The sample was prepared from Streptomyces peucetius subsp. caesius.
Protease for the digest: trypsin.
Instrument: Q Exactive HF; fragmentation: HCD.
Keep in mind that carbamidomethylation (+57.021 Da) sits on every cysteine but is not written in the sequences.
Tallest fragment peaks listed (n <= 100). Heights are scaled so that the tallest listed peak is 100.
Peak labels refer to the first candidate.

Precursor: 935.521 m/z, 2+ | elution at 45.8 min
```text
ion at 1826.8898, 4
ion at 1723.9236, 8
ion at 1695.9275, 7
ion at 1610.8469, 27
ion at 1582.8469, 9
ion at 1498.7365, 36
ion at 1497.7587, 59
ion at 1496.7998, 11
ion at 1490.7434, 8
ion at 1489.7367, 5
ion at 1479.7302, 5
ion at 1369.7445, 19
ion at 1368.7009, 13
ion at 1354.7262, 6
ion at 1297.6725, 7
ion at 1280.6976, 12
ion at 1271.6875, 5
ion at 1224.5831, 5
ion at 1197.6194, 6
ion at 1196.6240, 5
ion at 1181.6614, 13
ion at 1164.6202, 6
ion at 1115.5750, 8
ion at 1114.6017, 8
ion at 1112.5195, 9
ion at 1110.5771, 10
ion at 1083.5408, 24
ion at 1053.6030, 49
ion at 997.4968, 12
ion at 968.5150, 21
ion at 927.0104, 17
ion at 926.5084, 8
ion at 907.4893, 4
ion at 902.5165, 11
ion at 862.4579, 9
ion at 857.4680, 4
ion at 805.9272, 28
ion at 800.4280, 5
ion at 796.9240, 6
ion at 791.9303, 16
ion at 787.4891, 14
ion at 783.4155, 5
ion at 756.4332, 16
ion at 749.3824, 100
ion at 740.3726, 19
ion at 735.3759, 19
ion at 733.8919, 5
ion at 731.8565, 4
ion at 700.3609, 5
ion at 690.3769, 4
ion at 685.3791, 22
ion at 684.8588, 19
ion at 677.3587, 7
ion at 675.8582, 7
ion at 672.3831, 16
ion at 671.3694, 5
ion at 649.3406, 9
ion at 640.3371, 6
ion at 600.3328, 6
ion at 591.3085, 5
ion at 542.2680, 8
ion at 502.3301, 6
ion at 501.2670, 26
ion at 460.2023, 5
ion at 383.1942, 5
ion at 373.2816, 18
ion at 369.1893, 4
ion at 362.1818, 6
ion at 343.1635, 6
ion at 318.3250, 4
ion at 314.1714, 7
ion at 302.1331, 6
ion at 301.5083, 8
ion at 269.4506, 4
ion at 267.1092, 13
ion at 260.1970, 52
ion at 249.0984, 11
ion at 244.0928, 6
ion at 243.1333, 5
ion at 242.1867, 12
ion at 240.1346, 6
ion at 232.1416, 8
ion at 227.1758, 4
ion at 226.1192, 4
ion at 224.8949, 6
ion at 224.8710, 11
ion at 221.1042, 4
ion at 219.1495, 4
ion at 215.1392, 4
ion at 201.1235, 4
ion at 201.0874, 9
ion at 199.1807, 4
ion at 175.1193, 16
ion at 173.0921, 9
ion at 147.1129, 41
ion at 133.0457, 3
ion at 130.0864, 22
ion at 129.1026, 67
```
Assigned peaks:
749.3824,b14++
129.1026,y1-H2O
1497.7587,b14
260.1970,y2
147.1129,y1
805.9272,b15++
1610.8469,b15
501.2670,b5
1083.5408,b10
685.3791,y12++
130.0864,y1-NH3
968.5150,b9
1369.7445,y12
740.3726,b14-H2O++
684.8588,b13++
373.2816,y3
927.0104,prec-NH3++
756.4332,b7
787.4891,y7
1368.7009,b13
242.1867,y2-H2O
902.5165,y8
201.0874,int(AE)
649.3406,b12++
862.4579,b16++
173.0921,int(TA)
1582.8469,a15
1723.9236,b16
926.5084,prec-H2O++
1114.6017,y10
542.2680,b10++
314.1714,int(AEI)
675.8582,b13-H2O++
1297.6725,b12
1695.9275,a16
1197.6194,b11 iso1
240.1346,b3-H2O
640.3371,b12-H2O++
302.1331,int(TAE)
600.3328,b6
502.3301,y4
796.9240,b15-H2O++
1196.6240,b11
733.8919,y13-H2O++
243.1333,int(EI)
1479.7302,b14-H2O
201.1235,int(SL)
199.1807,int(II-CO)
215.1392,int(LT)
369.1893,int(RPD)
227.1758,int(II)
Top candidate: GSLKDVRPDDLTAEIIK
Estimated confidence: 0.99
Intensity explained: 66%
Backbone bonds with an ion: 11 of 16